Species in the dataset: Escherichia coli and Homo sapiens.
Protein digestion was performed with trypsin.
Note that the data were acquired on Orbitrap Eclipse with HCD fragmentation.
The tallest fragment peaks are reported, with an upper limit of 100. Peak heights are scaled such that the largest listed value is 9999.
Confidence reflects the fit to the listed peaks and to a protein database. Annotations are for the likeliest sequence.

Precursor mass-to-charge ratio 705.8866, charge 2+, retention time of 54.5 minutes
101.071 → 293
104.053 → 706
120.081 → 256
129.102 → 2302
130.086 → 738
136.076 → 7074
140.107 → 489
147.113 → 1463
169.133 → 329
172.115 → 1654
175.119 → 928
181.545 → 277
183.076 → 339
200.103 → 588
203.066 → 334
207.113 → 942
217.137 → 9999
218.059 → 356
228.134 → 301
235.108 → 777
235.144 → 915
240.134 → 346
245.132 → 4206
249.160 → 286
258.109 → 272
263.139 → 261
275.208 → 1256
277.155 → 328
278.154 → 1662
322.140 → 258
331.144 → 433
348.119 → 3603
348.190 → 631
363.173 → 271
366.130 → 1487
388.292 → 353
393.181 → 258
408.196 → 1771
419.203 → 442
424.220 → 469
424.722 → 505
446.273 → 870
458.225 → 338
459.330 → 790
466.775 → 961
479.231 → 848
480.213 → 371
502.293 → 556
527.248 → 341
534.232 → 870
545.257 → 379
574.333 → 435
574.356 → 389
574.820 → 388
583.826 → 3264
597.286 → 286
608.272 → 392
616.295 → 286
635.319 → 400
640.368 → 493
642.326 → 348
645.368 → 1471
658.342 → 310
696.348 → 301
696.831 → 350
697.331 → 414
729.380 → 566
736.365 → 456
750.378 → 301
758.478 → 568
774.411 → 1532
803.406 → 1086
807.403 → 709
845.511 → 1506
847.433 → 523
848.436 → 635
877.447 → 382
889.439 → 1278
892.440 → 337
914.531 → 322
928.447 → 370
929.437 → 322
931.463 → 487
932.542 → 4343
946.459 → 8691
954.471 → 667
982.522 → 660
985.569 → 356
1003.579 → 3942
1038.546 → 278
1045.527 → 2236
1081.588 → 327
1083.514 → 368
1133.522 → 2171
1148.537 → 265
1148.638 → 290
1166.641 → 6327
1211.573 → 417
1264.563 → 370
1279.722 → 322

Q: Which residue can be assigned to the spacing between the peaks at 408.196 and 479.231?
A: It works out to 71.035, which fits alanine (A) (residue mass 71.037).

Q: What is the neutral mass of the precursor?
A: 1409.759 Da; that is (m/z − 1.00728) times 2.

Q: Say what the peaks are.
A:
217.137  a2
136.076  immonium Y
1166.641  y10
932.542  y8
245.132  b2
1003.579  y9
583.826  y10 2+
129.102  y1-H2O
408.196  b3
845.511  y7
147.113  y1
275.208  y2
466.775  y8 2+
207.113  YA-CO internal
479.231  b4
459.330  y4
235.108  YA internal
130.086  y1-NH3
104.053  immonium M
348.190  IYA internal
758.478  y6
502.293  y9 2+
640.368  y11 2+
574.356  y5
574.820  y10-H2O 2+
985.569  y9-H2O
388.292  y3
458.225  SK[+56.0262]DA internal
277.155  IY internal
1279.722  y11
914.531  y8-H2O
1148.638  y10-H2O
249.160  IY-CO internal
322.140  YAS internal

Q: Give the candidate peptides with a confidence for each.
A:
#1 MIYASSK[+56.0262]DAIKK (fairly high)